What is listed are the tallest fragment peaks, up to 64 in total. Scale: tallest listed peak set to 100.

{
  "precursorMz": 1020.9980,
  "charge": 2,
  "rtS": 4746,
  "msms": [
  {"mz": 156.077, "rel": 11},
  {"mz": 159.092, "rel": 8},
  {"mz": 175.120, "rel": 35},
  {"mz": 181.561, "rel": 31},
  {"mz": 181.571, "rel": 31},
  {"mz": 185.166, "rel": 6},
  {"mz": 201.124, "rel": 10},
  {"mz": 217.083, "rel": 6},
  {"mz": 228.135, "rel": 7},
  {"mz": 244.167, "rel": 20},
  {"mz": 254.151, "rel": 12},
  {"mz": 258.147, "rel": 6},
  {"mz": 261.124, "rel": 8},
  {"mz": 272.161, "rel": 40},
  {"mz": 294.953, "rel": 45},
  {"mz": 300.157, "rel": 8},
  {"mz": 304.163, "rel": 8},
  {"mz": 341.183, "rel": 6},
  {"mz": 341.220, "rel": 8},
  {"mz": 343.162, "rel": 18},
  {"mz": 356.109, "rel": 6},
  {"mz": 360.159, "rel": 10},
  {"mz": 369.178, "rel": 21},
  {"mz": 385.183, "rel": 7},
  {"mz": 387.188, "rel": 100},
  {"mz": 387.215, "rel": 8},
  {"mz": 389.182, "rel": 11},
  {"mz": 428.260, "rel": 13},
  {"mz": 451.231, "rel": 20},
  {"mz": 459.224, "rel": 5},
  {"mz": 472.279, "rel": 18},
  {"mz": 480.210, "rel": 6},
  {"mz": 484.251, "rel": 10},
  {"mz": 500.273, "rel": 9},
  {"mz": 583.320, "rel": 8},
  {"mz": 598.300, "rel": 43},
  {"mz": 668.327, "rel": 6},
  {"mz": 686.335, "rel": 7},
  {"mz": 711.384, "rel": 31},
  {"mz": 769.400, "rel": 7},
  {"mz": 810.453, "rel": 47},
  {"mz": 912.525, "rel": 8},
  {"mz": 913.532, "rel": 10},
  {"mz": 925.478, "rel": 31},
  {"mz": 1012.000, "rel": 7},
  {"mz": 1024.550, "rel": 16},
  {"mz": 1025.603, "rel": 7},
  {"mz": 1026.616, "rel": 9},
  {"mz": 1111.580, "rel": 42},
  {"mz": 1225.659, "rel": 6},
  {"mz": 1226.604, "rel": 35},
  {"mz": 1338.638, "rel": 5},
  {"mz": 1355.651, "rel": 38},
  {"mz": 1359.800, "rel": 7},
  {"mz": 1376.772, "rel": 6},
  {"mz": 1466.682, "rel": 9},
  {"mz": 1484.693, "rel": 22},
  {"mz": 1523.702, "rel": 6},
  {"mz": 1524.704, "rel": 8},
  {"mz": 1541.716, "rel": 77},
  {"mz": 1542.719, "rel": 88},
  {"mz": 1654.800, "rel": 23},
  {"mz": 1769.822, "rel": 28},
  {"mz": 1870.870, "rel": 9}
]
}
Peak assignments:
m/z 175.120: y1
m/z 217.083: internal TD
m/z 244.167: a2
m/z 254.151: b2-H2O
m/z 272.161: b2
m/z 300.157: internal LGE
m/z 304.163: y2
m/z 369.178: b3-H2O
m/z 387.188: b3
m/z 451.231: y3
m/z 472.279: a4
m/z 500.273: b4
m/z 598.300: y4
m/z 668.327: b6-H2O
m/z 686.335: b6
m/z 711.384: y5
m/z 810.453: y6
m/z 925.478: y7
m/z 1024.550: y8
m/z 1111.580: y9
m/z 1226.604: y10
m/z 1355.651: y11
m/z 1466.682: y12-H2O
m/z 1484.693: y12
m/z 1523.702: y13-H2O
m/z 1524.704: y13-H2O isotope
m/z 1541.716: y13
m/z 1542.719: y13 isotope
m/z 1654.800: y14
m/z 1769.822: y15
m/z 1870.870: y16
Best hit: K[+42.0106]TDLGEEDSVDVIFFER - 0.98
Elemental formula: C90H137N21O33 | Explained intensity: 71% | Bond coverage: 16 of 16 | Protein: Elongator complex protein 1 (IKI3, Q06706) | Species: Saccharomyces cerevisiae | Order taken from the database: none

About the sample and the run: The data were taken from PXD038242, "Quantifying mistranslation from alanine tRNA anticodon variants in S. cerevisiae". The sample is from Saccharomyces cerevisiae. Sample details: material: cells; medium: medium lacking leucine and uracil. The digestion used trypsin. Data were collected with HCD fragmentation on Orbitrap Eclipse.